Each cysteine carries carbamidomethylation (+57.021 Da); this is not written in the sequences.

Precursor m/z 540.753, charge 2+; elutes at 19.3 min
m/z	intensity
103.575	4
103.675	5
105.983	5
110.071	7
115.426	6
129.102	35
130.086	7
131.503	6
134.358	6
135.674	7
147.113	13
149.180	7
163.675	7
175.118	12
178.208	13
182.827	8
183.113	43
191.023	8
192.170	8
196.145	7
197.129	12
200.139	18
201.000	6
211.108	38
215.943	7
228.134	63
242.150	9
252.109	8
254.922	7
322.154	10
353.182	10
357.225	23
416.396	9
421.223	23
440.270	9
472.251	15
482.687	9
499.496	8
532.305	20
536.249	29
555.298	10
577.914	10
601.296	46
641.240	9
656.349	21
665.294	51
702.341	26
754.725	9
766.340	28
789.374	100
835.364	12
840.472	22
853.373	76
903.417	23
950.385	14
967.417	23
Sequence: LNSTEDVM(ox)R
How sure: 0.99
Modified residues: oxidation on M8
Calculated mass: 1079.4917 Da
Species: Flavobacterium johnsoniae
Observed mass: 1079.491 Da
Stretches of unproven order: none
Assigned peaks: 175.12 y1; 322.15 y2; 421.22 y3; 536.25 y4; 665.29 y5; 766.34 y6; 853.37 y7; 967.42 y8; 228.13 b2; 357.23 y3-64; 472.25 y4-64; 601.30 y5-64; 702.34 y6-64; 789.37 y7-64; 835.36 y7-18; 903.42 y8-64; 950.39 y8-17; 211.11 b2-17; 200.14 a2

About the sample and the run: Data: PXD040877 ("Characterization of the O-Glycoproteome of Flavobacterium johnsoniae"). Organism: Flavobacterium johnsoniae UW101. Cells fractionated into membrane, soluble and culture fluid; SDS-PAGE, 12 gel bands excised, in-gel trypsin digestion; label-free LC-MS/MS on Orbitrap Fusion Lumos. Protein cleavage by trypsin. Source instrument: Orbitrap Fusion Lumos.